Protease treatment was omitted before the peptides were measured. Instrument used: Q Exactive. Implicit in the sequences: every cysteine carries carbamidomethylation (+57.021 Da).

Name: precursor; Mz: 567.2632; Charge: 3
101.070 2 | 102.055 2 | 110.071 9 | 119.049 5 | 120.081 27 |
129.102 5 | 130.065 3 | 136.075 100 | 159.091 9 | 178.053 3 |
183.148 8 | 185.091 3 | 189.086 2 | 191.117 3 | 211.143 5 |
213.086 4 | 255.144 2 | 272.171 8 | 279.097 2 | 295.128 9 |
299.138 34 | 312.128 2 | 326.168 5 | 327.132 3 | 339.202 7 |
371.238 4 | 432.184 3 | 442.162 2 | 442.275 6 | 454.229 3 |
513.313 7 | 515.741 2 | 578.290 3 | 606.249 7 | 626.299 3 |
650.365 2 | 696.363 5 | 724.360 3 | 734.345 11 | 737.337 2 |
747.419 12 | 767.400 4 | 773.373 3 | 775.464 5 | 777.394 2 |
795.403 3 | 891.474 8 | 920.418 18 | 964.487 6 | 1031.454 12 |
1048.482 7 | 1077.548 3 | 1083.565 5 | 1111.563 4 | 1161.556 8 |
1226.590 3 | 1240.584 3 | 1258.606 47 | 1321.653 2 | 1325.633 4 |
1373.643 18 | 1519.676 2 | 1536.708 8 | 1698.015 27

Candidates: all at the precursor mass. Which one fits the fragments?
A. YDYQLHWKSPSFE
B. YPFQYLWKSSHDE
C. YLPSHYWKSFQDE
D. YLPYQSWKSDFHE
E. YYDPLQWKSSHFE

Choice E, YYDPLQWKSSHFE.

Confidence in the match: secure
Fragment ions: 101.070: Imm-Q | 102.055: Imm-E | 110.071: Imm-H | 120.081: Imm-F | 136.075: Imm-Y | 159.091: Imm-W | 183.148: internal PL-CO | 185.091: internal DP-CO | 211.143: internal PL | 213.086: internal DP | 279.097: internal YD | 295.128: y2 | 299.138: a2 | 312.128: internal SSH | 326.168: internal DPL | 327.132: b2 | 339.202: internal PLQ | 432.184: y3 | 442.162: b3 | 454.229: internal DPLQ | 515.741: y8-H2O++ | 606.249: y5 | 734.345: y6 | 920.418: y7 | 1031.454: y8-NH3 | 1048.482: y8 | 1161.556: y9 | 1258.606: y10 | 1373.643: y11 | 1519.676: y12-NH3 | 1536.708: y12